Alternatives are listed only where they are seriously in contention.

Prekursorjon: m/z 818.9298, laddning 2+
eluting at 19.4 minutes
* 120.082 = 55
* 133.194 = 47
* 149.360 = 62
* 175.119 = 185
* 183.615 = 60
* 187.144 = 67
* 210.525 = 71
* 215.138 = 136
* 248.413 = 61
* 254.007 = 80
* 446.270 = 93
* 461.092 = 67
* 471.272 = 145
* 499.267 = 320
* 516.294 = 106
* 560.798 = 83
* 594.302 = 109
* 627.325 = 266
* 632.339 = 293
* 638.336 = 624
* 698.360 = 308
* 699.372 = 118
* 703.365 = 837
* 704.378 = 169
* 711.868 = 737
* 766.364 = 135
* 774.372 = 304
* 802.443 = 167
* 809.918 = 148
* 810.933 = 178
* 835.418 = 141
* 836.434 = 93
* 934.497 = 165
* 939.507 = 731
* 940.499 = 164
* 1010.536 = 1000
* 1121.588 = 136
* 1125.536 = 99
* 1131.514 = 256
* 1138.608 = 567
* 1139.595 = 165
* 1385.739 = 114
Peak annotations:
  175.119 y1 +R
  446.270 y4 +TVA
  632.339 y6 +GE
  703.365 y7 +A
  802.443 y8 +V
  939.507 y9 +H
  1010.536 y10 +A
  1138.608 y11 +Q
  638.336 y12 2+ +H
  711.868 y13 2+ +F
  215.138 b2 +TL
  499.267 b4 +FH
  627.325 b5 +Q
  698.360 b6 +A
  835.418 b7 +H
  934.497 b8 +V
  1121.588 y11-NH3
  560.798 y11-H2O 2+
  187.144 a2
  471.272 a4
  809.918 precursor-H2O 2+
  120.082 F immonium
Assignment: TLFHQAHVAGETVAR (prob. 0.99)
Modifications: none
Calculated mass: 1635.8481 Da
Mass error: -1.9 ppm
Explained intensity: 75%
Protein match: Lysosomal alpha-glucosidase (GAA, P10253)
Species: Homo sapiens

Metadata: Sampled organism(s): Homo sapiens. Deep proteome profiling of two hepatocellular carcinoma cell lines, Hep3B and MHCC97H, for the Chinese Human Proteome Project covering chromosomes 1, 8 and 20. Each cell line lysate was digested and separated into 24 fractions, and each was analysed in two technical replicates. Experimental condition: run type: fraction series; strain: Hep3B; material: cells; health: hepatocellular carcinoma; method: Q Exactive, data-dependent LC-MS/MS; fraction: fraction 7. Note that fragmentation was by HCD.